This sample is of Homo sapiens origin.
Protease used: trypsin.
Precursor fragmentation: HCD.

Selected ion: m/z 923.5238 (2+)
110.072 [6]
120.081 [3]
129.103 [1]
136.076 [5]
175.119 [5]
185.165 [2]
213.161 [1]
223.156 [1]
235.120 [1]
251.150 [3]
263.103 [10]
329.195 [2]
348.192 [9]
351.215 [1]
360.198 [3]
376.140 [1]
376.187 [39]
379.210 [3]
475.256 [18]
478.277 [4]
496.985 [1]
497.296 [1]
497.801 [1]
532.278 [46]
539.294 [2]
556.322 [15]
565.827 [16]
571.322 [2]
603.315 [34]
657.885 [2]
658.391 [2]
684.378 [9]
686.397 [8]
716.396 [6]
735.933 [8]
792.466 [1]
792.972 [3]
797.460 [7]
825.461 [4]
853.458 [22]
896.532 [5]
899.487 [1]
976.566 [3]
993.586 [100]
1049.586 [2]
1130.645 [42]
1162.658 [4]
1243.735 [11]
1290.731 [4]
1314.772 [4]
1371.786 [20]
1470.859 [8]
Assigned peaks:
mz,ion
993.586,y9
532.278,b5
1130.645,y10
376.187,b3
603.315,b6
853.458,b8
1371.786,y13
475.256,b4
565.827,y10^2
556.322,y5
1243.735,y11
263.103,b2
684.378,y6
348.192,a3
686.397,y13^2
735.933,y14^2
1470.859,y14
797.460,y7
110.072,H immonium
716.396,b7
175.119,y1
136.076,Y immonium
896.532,y8
1290.731,b12
825.461,a8
1314.772,y12
1162.658,b11
379.210,GAIH internal
251.150,IH internal
976.566,y9-17
360.198,y3
185.165,IV-28 internal
658.391,y12^2 iso1
1049.586,b10
657.885,y12^2
539.294,y5-17
213.161,IV internal
235.120,HP internal
497.801,y9^2 iso1
497.296,y9^2
223.156,IH-28 internal
792.466,y15^2
Likeliest peptide: [+42.0106]-GYIVGAIHPVIQPVGQR (prob. 0.99)
Modifications: acetylation on the N-terminus; Elemental formula: C85H136N24O22; Calculated mass: 1845.0261 Da; Mass error: +3.8 ppm; Protein: Raftlin-2 (RFTN2, Q52LD8); Protein positions: 73-89; Protein's organism: Homo sapiens; Observed mass: 1845.033 Da; Order not shown by the fragments: G1-Y2, P13-V14, G15-Q16